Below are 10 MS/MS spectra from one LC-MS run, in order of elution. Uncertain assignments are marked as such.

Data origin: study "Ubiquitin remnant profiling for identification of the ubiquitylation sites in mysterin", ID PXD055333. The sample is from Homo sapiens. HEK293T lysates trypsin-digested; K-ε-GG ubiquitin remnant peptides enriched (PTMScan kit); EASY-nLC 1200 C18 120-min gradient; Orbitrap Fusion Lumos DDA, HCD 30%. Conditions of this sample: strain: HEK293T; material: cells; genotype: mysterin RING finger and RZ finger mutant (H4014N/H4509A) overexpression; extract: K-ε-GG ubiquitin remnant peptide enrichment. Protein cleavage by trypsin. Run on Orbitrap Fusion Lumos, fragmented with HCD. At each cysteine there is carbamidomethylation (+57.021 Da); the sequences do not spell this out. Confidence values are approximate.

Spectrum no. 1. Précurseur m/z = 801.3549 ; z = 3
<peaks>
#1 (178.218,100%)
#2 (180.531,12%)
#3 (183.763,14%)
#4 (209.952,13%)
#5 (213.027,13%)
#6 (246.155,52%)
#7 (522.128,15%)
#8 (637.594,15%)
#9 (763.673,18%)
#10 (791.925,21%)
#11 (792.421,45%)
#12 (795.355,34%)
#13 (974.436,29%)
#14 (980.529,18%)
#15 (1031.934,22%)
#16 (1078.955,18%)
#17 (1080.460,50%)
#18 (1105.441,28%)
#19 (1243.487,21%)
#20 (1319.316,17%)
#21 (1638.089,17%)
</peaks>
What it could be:
1) K[+114.0429]PDAYTEQLHNEEENEDAR: 90%
Precursor mass error: +0.4 ppm
Share of listed intensity explained: 36%
Bond coverage: 4 of 18
Marked peaks: y2+ (246.155); precursor-H2O+++ (795.355); y17++ (1031.934); b17++ (1078.955); y18++ (1080.460); y9+ (1105.441)

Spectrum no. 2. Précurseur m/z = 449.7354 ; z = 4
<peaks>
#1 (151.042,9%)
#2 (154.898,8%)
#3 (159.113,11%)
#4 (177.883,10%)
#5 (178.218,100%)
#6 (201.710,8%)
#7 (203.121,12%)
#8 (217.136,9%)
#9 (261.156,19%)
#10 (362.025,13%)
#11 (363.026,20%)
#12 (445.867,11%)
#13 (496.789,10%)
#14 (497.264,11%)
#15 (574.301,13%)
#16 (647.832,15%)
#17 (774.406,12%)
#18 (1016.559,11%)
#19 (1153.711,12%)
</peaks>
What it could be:
1) ASVMLFMK[+114.0429]GNKQEAK: 70%
2) ASVMLFMKGNKQEAK[+114.0429]: 10%
3) ASVMLFMKGNK[+114.0429]QEAK: 10%
Too few site-determining ions to place the modification firmly.
Marked peaks, taking the likeliest candidate: y9++ (574.301); y10++ (647.832); y7+ (774.406); y8+ (1016.559)

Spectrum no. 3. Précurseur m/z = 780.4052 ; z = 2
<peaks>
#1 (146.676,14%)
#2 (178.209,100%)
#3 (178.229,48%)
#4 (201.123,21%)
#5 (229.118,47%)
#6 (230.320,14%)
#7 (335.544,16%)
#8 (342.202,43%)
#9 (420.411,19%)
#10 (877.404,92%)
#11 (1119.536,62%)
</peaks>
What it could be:
1) DILVK[+114.0429]GVDESGASR: 90%
Precursor mass error: +0.5 ppm
Share of listed intensity explained: 56%
Bond coverage: 4 of 13
Marked peaks: a2+ (201.123); b2+ (229.118); b3+ (342.202); y9+ (877.404); y10+ (1119.536)

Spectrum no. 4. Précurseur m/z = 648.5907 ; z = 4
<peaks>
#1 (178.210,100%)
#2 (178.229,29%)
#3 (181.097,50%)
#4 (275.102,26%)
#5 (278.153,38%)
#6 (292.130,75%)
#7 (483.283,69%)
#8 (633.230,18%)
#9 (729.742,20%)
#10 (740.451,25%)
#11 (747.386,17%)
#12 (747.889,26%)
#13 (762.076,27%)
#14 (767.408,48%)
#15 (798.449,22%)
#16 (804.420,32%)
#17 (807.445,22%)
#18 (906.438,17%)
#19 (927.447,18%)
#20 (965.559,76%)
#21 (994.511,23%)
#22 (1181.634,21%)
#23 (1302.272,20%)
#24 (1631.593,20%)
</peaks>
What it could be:
1) YQLSIHK[+114.0429]NPNTSEPQHLLVMK: 90%
Precursor mass error: +0.4 ppm
Share of listed intensity explained: 54%
Bond coverage: 7 of 20
Marked peaks: b2-NH3+ (275.102); y2+ (278.153); b2+ (292.130); y8++ (483.283); y6+ (740.451); y13++ (747.386); y13++ isotope (747.889); y19+++ (767.408); y14++ (804.420); y8+ (965.559); y10+ (1181.634)

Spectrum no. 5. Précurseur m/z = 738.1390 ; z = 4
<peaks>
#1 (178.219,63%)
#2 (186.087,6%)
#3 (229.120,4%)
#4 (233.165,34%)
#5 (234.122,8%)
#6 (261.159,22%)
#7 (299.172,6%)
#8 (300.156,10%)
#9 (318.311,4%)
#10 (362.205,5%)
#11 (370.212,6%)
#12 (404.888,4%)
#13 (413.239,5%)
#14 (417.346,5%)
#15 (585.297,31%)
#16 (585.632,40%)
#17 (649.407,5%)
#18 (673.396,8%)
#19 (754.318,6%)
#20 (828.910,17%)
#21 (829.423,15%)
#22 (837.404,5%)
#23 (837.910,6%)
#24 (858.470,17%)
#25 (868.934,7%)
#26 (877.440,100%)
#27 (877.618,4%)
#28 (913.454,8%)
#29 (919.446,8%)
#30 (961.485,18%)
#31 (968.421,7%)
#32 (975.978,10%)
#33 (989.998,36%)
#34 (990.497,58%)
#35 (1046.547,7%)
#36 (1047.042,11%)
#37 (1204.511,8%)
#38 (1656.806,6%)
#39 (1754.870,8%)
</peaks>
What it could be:
1) LFVEALGQIGPAPPLK[+114.0429]VHVDCMTSQK: 90%
Precursor mass error: +0.6 ppm
Share of listed intensity explained: 75%
Bond coverage: 10 of 25
Marked peaks: int. GQ (186.087); int. VE (229.120); a2+ (233.165); b2+ (261.159); int. LGQ (299.172); int. VEA (300.156); y3+ (362.205); int. ALGQ (370.212); int. VEAL (413.239); y14+++ (585.297); y14+++ isotope (585.632); int. PPLK[+114.0429]V (649.407); b6+ (673.396); y6+ (754.318); y13++ (828.910); b8+ (858.470); y14-NH3++ (868.934); y14++ (877.440); y16++ (961.485); y8+ (968.421); y17++ (989.998); y17++ isotope (990.497); y18++ (1046.547); y18++ isotope (1047.042); y13+ (1656.806)

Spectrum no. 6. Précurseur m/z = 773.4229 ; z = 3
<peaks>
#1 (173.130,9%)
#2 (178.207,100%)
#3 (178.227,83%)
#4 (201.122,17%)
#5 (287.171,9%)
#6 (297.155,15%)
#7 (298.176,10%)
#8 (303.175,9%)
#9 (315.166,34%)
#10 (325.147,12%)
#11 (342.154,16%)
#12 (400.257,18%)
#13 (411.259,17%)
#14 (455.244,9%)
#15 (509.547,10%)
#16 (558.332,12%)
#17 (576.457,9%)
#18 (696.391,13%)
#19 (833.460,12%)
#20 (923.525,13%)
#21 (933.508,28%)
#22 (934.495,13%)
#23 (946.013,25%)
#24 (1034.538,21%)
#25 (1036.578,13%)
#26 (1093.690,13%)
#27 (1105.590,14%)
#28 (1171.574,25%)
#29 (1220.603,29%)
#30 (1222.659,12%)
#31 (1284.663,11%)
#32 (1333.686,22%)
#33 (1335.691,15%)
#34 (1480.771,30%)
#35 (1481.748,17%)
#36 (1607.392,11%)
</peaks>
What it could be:
1) ISNIPSLIFLDATTGK[+114.0429]VVCR: 90%
Precursor mass error: +0.2 ppm
Share of listed intensity explained: 42%
Bond coverage: 9 of 19
Marked peaks: a2+ (173.130); b2+ (201.122); a3+ (287.171); b3-H2O+ (297.155); int. IPS (298.176); b3+ (315.166); int. IPSL (411.259); int. PSLIF (558.332); y7+ (933.508); b17-NH3++ (934.495); y16++ (946.013); y8+ (1034.538); y9+ (1105.590); y10+ (1220.603); y11+ (1333.686); y12+ (1480.771)

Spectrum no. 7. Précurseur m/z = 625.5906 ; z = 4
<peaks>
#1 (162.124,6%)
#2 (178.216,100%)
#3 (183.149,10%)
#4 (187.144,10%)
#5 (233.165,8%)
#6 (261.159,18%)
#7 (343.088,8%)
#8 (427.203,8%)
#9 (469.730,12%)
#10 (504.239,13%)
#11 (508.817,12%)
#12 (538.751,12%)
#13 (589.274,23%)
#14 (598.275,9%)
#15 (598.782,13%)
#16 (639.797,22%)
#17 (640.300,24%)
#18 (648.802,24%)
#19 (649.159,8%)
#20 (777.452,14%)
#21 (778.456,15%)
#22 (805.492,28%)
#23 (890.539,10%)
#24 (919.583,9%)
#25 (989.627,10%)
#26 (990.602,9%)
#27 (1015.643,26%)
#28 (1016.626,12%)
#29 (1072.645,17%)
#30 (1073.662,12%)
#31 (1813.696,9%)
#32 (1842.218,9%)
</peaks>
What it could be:
1) HTGIHGSTFSSTTLGPIFWLLVK: 60%
Marked peaks: b9++ (469.730); b10-H2O++ (504.239); b12-H2O++ (598.275); b12-H2O++ isotope (598.782); b13-H2O++ (648.802); y6+ (805.492); y8+ (1015.643); y9+ (1072.645)

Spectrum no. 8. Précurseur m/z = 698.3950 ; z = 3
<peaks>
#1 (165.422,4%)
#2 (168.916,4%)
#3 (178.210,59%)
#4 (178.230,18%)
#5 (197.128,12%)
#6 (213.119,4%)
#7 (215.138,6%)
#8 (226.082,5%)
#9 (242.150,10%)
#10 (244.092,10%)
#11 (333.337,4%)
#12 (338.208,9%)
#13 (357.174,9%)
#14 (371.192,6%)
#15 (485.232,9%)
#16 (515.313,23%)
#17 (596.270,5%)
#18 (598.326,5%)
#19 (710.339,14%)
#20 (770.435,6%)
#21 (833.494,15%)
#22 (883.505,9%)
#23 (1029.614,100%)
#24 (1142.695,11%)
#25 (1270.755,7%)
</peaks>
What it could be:
1) [-17.0265]-QILENELQIPVSK[+114.0429]MLLK: 75%
2) [-17.0265]-QILENELQIPVSKMLLK[+114.0429]: 15%
Too few site-determining ions to place the modification firmly.
Marked peaks, taking the likeliest candidate: a2+ (197.128); int. EN-H2O (226.082); int. LQ (242.150); int. EN (244.092); b3+ (338.208); int. LEN (357.174); int. ELQ (371.192); int. NELQ (485.232); y8++ (515.313); b6+ (710.339); y6+ (833.494); y8+ (1029.614); y9+ (1142.695); y10+ (1270.755)

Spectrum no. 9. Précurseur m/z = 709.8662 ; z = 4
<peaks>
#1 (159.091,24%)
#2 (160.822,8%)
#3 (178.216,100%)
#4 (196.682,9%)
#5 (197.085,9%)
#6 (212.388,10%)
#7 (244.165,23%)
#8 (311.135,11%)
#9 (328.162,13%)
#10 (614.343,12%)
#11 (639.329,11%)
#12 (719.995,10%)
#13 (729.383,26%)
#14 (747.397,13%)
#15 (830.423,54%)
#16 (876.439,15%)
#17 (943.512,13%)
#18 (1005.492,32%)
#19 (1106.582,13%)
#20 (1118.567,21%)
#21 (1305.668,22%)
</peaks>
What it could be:
1) IK[+114.0429]DYLEELWVQAQYITDAEGLPK: 99%
Precursor mass error: +0.9 ppm
Share of listed intensity explained: 63%
Bond coverage: 11 of 22
Marked peaks: imm W (159.091); y2+ (244.165); int. QAQ (328.162); y6+ (614.343); y7+ (729.383); b5+ (747.397); y8+ (830.423); b6+ (876.439); y9+ (943.512); b7+ (1005.492); y10+ (1106.582); b8+ (1118.567); y12+ (1305.668)

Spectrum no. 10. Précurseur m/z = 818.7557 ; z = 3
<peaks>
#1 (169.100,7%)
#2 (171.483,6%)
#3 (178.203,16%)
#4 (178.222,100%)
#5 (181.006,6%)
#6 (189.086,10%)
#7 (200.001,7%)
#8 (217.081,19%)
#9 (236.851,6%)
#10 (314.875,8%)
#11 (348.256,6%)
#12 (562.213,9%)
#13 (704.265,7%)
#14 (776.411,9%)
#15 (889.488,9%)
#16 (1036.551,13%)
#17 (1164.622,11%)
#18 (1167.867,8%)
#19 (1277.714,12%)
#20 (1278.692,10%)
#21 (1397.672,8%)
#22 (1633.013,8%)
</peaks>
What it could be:
1) SEVDMFVAQAVLQFLCLK[+114.0429]NK: 90%
Precursor mass error: +0.2 ppm
Share of listed intensity explained: 31%
Bond coverage: 7 of 19
Marked peaks: a2+ (189.086); b2+ (217.081); b5+ (562.213); y5+ (776.411); y6+ (889.488); y7+ (1036.551); y8+ (1164.622); y9+ (1277.714)